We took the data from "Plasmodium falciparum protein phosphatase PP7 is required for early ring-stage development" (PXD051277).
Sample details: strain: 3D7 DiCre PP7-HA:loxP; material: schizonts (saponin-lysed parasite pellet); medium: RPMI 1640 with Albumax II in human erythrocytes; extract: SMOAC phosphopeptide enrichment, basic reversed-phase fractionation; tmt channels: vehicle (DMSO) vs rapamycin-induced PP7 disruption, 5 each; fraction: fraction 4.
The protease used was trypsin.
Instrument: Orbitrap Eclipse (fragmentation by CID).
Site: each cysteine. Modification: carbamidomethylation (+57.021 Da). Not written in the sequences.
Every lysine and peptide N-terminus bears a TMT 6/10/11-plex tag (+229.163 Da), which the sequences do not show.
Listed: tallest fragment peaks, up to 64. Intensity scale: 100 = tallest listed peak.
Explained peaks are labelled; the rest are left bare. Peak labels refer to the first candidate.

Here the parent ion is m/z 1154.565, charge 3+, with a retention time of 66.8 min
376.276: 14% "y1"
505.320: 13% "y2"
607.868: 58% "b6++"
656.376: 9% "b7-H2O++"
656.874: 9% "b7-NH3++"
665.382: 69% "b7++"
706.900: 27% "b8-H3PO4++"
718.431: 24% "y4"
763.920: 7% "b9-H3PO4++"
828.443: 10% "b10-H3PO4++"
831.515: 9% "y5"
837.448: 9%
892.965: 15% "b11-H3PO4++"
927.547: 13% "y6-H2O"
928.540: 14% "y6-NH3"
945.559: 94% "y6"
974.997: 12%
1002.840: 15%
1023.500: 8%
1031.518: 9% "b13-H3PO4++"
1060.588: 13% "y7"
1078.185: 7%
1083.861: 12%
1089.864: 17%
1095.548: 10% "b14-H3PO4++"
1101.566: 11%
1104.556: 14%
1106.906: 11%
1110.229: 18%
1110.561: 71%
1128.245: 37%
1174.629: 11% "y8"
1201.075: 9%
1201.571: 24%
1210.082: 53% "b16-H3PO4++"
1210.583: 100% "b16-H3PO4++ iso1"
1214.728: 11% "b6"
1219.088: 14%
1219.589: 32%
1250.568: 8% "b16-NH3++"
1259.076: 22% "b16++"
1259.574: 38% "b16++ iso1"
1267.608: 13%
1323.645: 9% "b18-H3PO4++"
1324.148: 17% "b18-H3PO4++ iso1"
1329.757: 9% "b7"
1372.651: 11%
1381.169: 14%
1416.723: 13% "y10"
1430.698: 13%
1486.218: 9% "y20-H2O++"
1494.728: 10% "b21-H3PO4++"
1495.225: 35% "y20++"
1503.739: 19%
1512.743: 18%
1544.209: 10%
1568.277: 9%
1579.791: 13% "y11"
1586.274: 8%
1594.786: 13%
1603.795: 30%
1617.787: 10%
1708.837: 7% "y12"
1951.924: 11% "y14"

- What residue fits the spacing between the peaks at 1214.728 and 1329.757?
  Gap 115.029: aspartate (D), residue mass 115.027.

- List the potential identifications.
  ENIKRDDT[+79.9663]NEEYNQNDNINVEK
Confidence in the match: 99%